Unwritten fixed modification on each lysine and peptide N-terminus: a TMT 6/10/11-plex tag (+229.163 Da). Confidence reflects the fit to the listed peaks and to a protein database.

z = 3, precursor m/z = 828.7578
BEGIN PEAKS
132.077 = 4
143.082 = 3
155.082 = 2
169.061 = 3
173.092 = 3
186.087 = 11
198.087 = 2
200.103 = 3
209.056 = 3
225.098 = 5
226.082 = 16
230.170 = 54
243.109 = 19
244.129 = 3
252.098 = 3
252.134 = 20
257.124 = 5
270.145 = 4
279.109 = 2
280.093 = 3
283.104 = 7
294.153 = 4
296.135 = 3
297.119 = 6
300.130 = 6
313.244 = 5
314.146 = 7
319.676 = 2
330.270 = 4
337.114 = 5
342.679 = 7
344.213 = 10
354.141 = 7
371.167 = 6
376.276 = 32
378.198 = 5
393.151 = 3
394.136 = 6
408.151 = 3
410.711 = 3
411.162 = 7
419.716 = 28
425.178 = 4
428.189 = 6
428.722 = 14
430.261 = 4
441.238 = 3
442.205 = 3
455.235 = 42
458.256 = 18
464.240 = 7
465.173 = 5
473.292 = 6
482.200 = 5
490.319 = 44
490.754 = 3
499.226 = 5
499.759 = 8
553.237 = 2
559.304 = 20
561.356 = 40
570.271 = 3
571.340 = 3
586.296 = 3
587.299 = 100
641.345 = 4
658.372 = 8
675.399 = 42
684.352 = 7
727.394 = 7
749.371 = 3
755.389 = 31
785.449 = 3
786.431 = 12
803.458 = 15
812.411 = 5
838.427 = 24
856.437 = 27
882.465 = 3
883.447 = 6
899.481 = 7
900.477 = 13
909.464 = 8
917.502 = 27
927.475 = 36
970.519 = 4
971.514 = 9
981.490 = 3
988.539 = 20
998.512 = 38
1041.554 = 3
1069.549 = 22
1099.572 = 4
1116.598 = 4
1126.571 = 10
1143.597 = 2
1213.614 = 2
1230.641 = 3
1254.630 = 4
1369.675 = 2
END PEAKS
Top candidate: NNEPATAAAGQNQANQNANK, probability 99%
Theoretical neutral mass: 2483.2519 Da; Error: -0.1 ppm; Explained intensity: 75%; Neutral mass: 2483.252 Da
Fragment assignments: 143.082 -> internal-AA, 155.082 -> internal-AT-H2O, 173.092 -> internal-AT, 186.087 -> internal-GQ, 200.103 -> internal-QA, 230.170 -> tag ion, 243.109 -> internal-QN, 244.129 -> internal-ATA, 252.134 -> internal-PAT-H2O, 257.124 -> internal-AGQ, 270.145 -> internal-PAT, 300.130 -> internal-GQN, 314.146 -> internal-NQA, 344.213 -> b(1), 371.167 -> internal-QNQ, 376.276 -> y(1), 428.189 -> internal-GQNQ, 430.261 -> a(2), 442.205 -> internal-QNQA, 458.256 -> b(2), 473.292 -> y(2)-NH3, 490.319 -> y(2), 559.304 -> a(3), 561.356 -> y(3), 570.271 -> b(3)-NH3, 587.299 -> b(3), 658.372 -> y(4)-NH3, 675.399 -> y(4), 684.352 -> b(4), 727.394 -> a(5), 755.389 -> b(5), 786.431 -> y(5)-NH3, 803.458 -> y(5), 838.427 -> b(6)-H2O, 856.437 -> b(6), 899.481 -> a(7), 900.477 -> y(6)-NH3, 909.464 -> b(7)-H2O, 917.502 -> y(6), 927.475 -> b(7), 970.519 -> a(8), 971.514 -> y(7)-NH3, 981.490 -> b(8)-NH3, 988.539 -> y(7), 998.512 -> b(8), 1041.554 -> a(9), 1069.549 -> b(9), 1099.572 -> y(8)-NH3, 1116.598 -> y(8), 1126.571 -> b(10), 1213.614 -> y(9)-NH3, 1230.641 -> y(9), 1254.630 -> b(11)

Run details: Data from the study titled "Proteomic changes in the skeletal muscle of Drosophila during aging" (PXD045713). Sample from Drosophila melanogaster. The sample: run type: fraction series; strain: w1118; material: thorax (skeletal muscle), male; mixed conditions: age 1 week and 8 weeks; fraction: 1. Digestion enzyme: trypsin. Instrument: Orbitrap Fusion; fragmentation: HCD.